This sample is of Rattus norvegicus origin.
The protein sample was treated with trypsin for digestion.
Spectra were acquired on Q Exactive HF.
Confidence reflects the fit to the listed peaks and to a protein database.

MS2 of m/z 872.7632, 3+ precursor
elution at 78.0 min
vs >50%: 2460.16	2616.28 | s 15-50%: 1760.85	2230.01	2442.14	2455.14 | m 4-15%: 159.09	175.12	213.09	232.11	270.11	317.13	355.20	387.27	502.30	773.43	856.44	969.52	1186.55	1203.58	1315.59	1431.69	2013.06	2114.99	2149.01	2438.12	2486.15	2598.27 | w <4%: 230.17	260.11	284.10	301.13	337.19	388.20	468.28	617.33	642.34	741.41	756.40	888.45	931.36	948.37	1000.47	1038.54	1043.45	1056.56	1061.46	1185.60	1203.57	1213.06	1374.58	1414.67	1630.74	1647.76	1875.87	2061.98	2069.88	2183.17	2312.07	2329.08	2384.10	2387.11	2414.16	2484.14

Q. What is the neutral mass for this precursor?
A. Computed: 2615.268 Da. Method: (m/z − 1.00728) × 3.

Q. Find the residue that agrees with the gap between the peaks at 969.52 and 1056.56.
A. The observed gap, 87.04, agrees with the residue mass of serine (S), 87.03.

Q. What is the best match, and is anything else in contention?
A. [TMTpro]-YSSVDLSEVEWEDRDDVLR (prob. 99%)

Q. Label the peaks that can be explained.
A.
- y1, 175.12
- y3, 387.27
- y4, 502.30
- y5, 617.33
- y6, 773.43
- y7, 888.45
- y9, 1203.58
- y11, 1431.69
- y13, 1647.76
- y14, 1760.85
- y15, 1875.87
- y17, 2061.98
- y18, 2149.01
- b1, 468.28
- b3, 642.34
- b4, 741.41
- b5, 856.44
- b6, 969.52
- b7, 1056.56
- b8, 1185.60
- b15, 2114.99
- b16, 2230.01
- b17, 2329.08
- y6-NH3, 756.40
- y9-NH3, 1186.55
- y10-NH3, 1315.59
- y11-NH3, 1414.67
- y13-NH3, 1630.74
- b7-H2O, 1038.54
- b17-NH3, 2312.07
- b18-NH3++, 1213.06
- precursor, 2616.28
- Imm-W, 159.09

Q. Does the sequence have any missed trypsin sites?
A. 1, after R14.

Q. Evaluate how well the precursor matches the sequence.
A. theoretical_mz=872.7631; error=+0.1 ppm.

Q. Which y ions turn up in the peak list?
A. y1, y3, y4, y5, y6, y7, y9, y11, y13, y14, y15, y17 and y18.

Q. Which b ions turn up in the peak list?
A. b1, b3, b4, b5, b6, b7, b8, b15, b16 and b17.